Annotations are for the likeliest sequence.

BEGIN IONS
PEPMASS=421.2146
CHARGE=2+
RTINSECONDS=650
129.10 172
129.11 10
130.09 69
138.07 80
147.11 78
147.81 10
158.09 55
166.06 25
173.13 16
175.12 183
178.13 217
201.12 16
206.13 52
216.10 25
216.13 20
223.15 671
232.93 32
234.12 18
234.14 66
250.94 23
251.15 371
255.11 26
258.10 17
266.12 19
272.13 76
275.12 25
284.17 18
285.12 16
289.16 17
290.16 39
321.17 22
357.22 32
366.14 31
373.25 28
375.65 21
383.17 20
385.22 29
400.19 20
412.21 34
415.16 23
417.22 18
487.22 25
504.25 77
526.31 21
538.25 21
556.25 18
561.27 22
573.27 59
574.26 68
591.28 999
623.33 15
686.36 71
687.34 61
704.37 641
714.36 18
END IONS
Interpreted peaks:
591.28	y5+
223.15	a2+
704.37	y6+
251.15	b2+
175.12	y1+
504.25	y4+
272.13	y2-NH3+
686.36	y6-H2O+
574.26	y5-NH3+
687.34	y6-NH3+
573.27	y5-H2O+
158.09	y1-NH3+
412.21	precursor-H2O++
216.10	int. SQ
487.22	y4-NH3+
400.19	y3-NH3+
417.22	y3+
289.16	y2+
173.13	int. LS-CO
201.12	int. LS
129.11	imm(R)
Leading candidate: HLSSQNR
Probability correct: 0.99
Formula: C33H56N14O12; Calculated mass: 840.4202 Da; Error: -6.6 ppm; Explained intensity: 72%; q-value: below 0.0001; Source protein: Inosine-5'-monophosphate dehydrogenase 2 (Impdh2, P24547); Order taken from the database: none

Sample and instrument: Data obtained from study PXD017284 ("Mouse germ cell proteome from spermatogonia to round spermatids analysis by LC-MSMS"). Species sampled: Mus musculus. Sample details: material: male germ cells; fraction: fraction 1. The protease here was trypsin. Fragmentation was carried out by HCD, with Q Exactive HF as the instrument.